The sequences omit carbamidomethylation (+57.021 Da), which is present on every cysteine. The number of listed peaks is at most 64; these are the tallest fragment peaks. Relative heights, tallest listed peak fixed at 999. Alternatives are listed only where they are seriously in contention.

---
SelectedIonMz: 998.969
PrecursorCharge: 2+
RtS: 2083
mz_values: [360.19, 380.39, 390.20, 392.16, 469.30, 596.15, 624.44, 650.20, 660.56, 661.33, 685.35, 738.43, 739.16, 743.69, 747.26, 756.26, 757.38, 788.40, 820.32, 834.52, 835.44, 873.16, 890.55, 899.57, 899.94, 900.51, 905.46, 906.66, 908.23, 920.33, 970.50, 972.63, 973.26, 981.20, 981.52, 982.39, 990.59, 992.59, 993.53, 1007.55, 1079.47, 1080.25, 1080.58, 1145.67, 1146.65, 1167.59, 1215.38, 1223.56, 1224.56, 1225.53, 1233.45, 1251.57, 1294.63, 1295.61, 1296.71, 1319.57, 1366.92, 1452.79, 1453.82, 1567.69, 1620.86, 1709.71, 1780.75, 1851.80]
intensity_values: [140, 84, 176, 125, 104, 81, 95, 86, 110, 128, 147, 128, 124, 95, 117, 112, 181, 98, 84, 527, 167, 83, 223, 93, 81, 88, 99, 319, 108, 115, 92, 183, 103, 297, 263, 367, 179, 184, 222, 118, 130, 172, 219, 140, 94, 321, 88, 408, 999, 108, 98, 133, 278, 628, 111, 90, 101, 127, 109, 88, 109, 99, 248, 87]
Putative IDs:
#1 SIEGGTSAAGSSSASSGATAAAAK, fairly high
Modifications: none; Molecular formula: C78H133N25O36; Cleavages seen: 8 of 23; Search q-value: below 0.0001; Residues whose order the peaks leave open: S1-T6, S7-A8, G10-S11, A14-S15, S16-A20, A21-K24
Ion assignments: 360.19 y4, 747.26 y9, 905.46 y11, 992.59 y12, 1079.47 y13, 1223.56 y15, 1294.63 y16, 1452.79 y18, 685.35 b8-H2O, 756.26 b9-H2O, 757.38 b9-NH3, 1319.57 b16-H2O, 834.52 y10 or y21++, 1453.82 y18 isotope

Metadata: Sample species: Prymnesium parvum. Sample conditions: strain: 12B1; material: lyophilized cell pellet; extract: tryptic peptides (urea/SDS lysate). The proteins had been digested by trypsin. Setup: Orbitrap Fusion, CID. Expect fragment mass errors of up to 0.5 m/z.